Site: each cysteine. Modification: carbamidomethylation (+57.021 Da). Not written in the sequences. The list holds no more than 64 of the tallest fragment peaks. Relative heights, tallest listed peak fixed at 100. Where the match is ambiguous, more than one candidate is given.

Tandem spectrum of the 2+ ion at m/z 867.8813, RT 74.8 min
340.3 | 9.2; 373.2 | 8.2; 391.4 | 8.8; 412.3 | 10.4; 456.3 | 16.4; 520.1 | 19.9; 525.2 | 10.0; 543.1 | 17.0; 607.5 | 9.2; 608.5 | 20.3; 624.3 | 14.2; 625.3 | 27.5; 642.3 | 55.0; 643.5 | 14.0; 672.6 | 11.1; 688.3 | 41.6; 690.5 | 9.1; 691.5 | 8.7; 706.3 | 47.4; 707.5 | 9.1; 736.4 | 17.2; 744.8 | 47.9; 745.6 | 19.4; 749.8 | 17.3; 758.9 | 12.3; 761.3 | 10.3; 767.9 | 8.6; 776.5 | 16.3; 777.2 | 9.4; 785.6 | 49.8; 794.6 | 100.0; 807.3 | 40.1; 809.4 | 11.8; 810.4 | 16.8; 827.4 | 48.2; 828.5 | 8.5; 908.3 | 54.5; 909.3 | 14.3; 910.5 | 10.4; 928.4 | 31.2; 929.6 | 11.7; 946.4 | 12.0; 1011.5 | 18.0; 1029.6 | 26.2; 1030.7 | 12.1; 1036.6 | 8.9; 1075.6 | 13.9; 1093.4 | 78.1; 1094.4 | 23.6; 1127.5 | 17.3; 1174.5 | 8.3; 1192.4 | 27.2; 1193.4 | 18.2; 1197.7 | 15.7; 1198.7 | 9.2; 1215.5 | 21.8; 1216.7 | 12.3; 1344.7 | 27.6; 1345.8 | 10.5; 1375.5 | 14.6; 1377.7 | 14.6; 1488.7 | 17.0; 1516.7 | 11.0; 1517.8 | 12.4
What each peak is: 520.1 -> y5 | 706.3 -> y6 | 807.3 -> y7 | 908.3 -> y8 | 1093.4 -> y10 | 1192.4 -> y11 | 1377.7 -> y13 | 543.1 -> b6 | 642.3 -> b7 | 827.4 -> b9 | 928.4 -> b10 | 1215.5 -> b12 | 1344.7 -> b13 | 1516.7 -> b15 | 1174.5 -> y11-H2O | 525.2 -> b6-H2O | 624.3 -> b7-H2O | 625.3 -> b7-NH3 | 809.4 -> b9-H2O | 810.4 -> b9-NH3 | 1011.5 -> b11-H2O | 1488.7 -> a15 | 643.5 -> b7 isotope | 828.5 -> b9 isotope | 909.3 -> y8 isotope | 929.6 -> b10 isotope | 1094.4 -> y10 isotope | 1193.4 -> y11 isotope | 1216.7 -> b12 isotope | 1345.8 -> b13 isotope | 1517.8 -> b15 isotope
Assignment: NATAGQVGQTTWEGDAE
Estimated probability: 99%
Modified residues: none | Calculated monoisotopic mass: 1733.7493 Da | Explained intensity: 55% | Backbone bonds with an ion: 9 of 16 | Species: Schizosaccharomyces pombe | Specificity: one end was not made by the enzyme

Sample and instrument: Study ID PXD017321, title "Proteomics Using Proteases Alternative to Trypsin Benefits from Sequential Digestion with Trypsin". Sample origin: Schizosaccharomyces pombe OY26. Experimental condition: strain: oy26; material: whole cell lysate; extract: in-gel digest with GluC. The proteins had been digested by Glu-C. Spectra were recorded on LTQ Orbitrap Elite using CID fragmentation. Fragments were measured at unit resolution, so match them within 0.5 m/z.